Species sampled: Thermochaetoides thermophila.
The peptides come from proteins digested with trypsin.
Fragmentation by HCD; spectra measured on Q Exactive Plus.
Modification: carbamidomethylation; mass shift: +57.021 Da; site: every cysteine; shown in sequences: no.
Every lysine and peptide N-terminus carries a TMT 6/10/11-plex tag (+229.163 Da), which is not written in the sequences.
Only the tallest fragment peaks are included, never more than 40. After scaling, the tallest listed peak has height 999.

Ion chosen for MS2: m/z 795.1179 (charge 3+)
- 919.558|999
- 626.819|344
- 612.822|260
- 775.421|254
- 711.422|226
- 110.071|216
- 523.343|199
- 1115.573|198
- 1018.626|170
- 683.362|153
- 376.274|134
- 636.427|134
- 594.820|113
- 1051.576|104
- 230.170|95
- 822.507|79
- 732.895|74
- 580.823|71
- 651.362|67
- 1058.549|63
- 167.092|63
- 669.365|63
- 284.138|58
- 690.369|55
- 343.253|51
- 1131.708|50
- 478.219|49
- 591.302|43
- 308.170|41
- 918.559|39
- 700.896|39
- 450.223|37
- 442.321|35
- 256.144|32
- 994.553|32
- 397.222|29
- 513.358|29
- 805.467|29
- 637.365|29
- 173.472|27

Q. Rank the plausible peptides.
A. {"IVAM[Oxidation]DPWGHLVPWIFK": 0.99}

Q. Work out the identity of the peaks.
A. 110.071 -> imm H, 230.170 -> whole tag, 256.144 -> PW-CO internal, 284.138 -> PW internal, 308.170 -> GHL internal, 343.253 -> b(1), 376.274 -> y(1), 397.222 -> PWI internal, 442.321 -> b(2), 478.219 -> PWGH internal, 513.358 -> b(3), 523.343 -> y(2), 591.302 -> PWGHL internal, 626.819 -> b(9) 2+, 636.427 -> y(3), 683.362 -> b(10) 2+, 690.369 -> PWGHLV internal, 711.422 -> b(5)-CH4SO, 732.895 -> b(11) 2+, 775.421 -> b(5), 822.507 -> y(4), 919.558 -> y(5), 994.553 -> b(7)-CH4SO, 1018.626 -> y(6), 1051.576 -> b(8)-CH4SO, 1058.549 -> b(7), 1115.573 -> b(8), 1131.708 -> y(7)

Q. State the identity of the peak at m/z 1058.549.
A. m/z 1058.549 = b(7); the first 7 residues (IVAMDPW), charge 1+.

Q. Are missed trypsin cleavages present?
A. Missed sites: 0.

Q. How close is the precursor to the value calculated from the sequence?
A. m/z calculated: 795.1182. Resulting error: -0.4 ppm.

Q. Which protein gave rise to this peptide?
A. Uncharacterized protein (CTHT_0028760, G0S7T6, Chaetomium thermophilum), residues 193 to 208.